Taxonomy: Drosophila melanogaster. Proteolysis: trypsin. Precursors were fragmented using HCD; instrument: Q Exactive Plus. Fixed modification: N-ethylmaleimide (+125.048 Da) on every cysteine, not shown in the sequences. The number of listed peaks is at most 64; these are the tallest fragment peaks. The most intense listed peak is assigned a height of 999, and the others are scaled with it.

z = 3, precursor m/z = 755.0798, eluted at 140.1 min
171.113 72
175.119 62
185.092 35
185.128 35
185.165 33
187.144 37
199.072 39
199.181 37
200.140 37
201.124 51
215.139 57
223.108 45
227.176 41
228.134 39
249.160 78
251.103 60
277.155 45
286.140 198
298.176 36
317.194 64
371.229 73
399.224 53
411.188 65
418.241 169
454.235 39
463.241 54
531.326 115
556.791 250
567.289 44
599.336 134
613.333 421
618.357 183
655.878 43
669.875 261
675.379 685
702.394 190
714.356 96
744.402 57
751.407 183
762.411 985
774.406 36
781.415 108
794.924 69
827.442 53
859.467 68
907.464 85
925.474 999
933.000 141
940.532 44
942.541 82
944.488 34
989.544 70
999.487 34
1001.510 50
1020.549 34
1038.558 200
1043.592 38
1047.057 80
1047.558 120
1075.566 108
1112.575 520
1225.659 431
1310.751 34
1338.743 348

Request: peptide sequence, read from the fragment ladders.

The neutral mass is 2262.218 Da for the 3+ precursor at m/z 755.0798.

y ions read from the C-terminal end; the starting point is water plus a proton (19.018):
y1 175.119: +156.101 = R
y3 317.194: +142.075 = perhaps A + A
y4 418.241: +101.047 = T
y5 531.326: +113.085 = L/I
y6 618.357: +87.031 = S
y7 675.379: +57.022 = G
y8 762.411: +87.032 = S
y9 925.474: +163.063 = Y
y10 1038.558: +113.084 = L/I
Last y ion to MH+: 1224.67 = a stretch that the mass alone does not identify

Series: b; read from: N-terminus; start: a proton (1.007):
b2 171.113: +170.106 = a mass that would fit A + V, or G + L/I
b3 286.140: +115.027 = D
b4 399.224: +113.084 = L/I
b6 702.394: +303.170 = a mass that would fit F + R
b? 1112.575: +410.181 = a stretch that the mass alone does not identify
b? 1225.659: +113.084 = L/I
b? 1338.743: +113.084 = L/I

These steps get as far as [170.106]DL[303.170][410.181]LLYSGSLT[142.075]R, leaving the gaps open. Any L could be I.

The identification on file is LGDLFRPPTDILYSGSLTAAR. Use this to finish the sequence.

170.106 Da is LG, whose residues add up to 170.106.
303.170 Da is FR, whose residues add up to 303.170.
410.181 Da is PPTD, whose residues add up to 410.180.
142.075 Da is AA, whose residues add up to 142.074.
The whole peptide comes to 2262.201 Da, against 2262.218 measured.

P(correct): 99%
Peak assignments: 925.474 y(9) | 762.411 y(8) | 675.379 y(7) | 1112.575 b(10) | 1225.659 b(11) | 613.333 b(11)^2+ | 1338.743 b(12) | 669.875 b(12)^2+ | 556.791 b(10)^2+ | 1038.558 y(10) | 286.140 b(3) | 702.394 b(6) | 618.357 y(6) | 751.407 b(13)^2+ | 418.241 y(4) | 933.000 y(17)^2+ | 1047.558 y(19)^2+ M+1 | 531.326 y(5) | 781.415 y(15)^2+ | 1075.566 y(20)^2+ | 907.464 y(9)-H2O | 1047.057 y(19)^2+ | 249.160 int(LY-CO) | 371.229 a(4) | 171.113 b(2) | 989.544 y(18)^2+ | 794.924 b(14)^2+ | 859.467 y(16)^2+ | 411.188 int(PPTD) | 317.194 y(3) | 175.119 y(1) | 251.103 int(YS) | 744.402 y(8)-H2O | 215.139 int(LT) | 463.241 y(9)^2+ | 399.224 b(4) | 201.124 int(SL) | 277.155 int(LY) | 223.108 int(YS-CO) | 227.176 int(IL) | 454.235 y(9)-H2O^2+ | 199.181 int(IL-CO) | 187.144 int(LT-CO) | 1020.549 y(10)-H2O | 1310.751 a(12)